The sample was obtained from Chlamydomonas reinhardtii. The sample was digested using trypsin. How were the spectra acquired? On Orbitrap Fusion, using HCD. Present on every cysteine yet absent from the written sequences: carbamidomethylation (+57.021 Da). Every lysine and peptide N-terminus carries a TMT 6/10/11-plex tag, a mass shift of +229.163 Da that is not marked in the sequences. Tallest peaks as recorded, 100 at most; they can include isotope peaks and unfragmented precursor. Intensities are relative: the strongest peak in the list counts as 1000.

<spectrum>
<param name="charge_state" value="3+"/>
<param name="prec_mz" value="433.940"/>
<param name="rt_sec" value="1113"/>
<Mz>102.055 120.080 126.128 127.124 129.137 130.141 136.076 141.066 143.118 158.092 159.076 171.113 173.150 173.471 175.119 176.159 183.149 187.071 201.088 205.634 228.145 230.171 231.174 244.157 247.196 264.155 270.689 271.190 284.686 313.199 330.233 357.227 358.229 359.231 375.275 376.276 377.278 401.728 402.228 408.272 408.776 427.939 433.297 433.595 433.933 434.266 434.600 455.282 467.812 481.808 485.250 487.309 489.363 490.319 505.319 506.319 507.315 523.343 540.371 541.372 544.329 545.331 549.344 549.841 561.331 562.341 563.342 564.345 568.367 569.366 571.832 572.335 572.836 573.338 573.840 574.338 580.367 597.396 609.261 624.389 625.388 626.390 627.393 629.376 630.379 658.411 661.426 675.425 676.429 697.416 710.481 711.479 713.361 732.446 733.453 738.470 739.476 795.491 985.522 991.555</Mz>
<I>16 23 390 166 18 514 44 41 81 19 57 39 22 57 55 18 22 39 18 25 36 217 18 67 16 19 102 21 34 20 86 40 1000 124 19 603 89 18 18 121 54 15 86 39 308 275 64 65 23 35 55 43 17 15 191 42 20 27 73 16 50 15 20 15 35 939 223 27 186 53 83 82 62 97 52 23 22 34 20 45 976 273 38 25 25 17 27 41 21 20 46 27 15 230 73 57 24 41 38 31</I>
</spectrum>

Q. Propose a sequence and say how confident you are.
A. QPLGLGEK (0.99)

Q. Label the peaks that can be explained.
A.
358.229  b1
625.388  b4
562.341  y3
376.276  y1
130.141  reporter ion
126.128  reporter ion
626.390  b4 isotope
732.446  y5
563.342  y3 isotope
230.171  whole tag
505.319  y2
568.367  b3
127.124  reporter ion
359.231  b1 isotope
377.278  y1 isotope
330.233  a1
143.118  internal LG-CO
733.453  y5 isotope
540.371  a3
244.157  y2-H2O++
455.282  b2
159.076  internal GE-CO
738.470  b5
569.366  b3 isotope
544.329  y3-H2O
710.481  a5
487.309  y2-H2O
506.319  y2 isotope
795.491  b6
675.425  y4
171.113  internal LG
187.071  internal GE
627.393  b4 2nd isotope
597.396  a4
564.345  y3 2nd isotope
711.479  a5 isotope
739.476  b5 isotope
676.429  y4 isotope
129.137  reporter ion
231.174  whole tag isotope
541.372  a3 isotope
102.055  imm E
545.331  y3-H2O isotope
427.939  p-H2O+++

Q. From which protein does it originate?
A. Uncharacterized protein (CHLRE_14g616700v5, A0A2K3CXM6), residues 230 to 237.

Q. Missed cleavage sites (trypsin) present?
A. No.

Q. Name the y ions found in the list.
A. y1, y2, y3, y4 and y5.

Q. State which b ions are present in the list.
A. b1, b2, b3, b4, b5 and b6.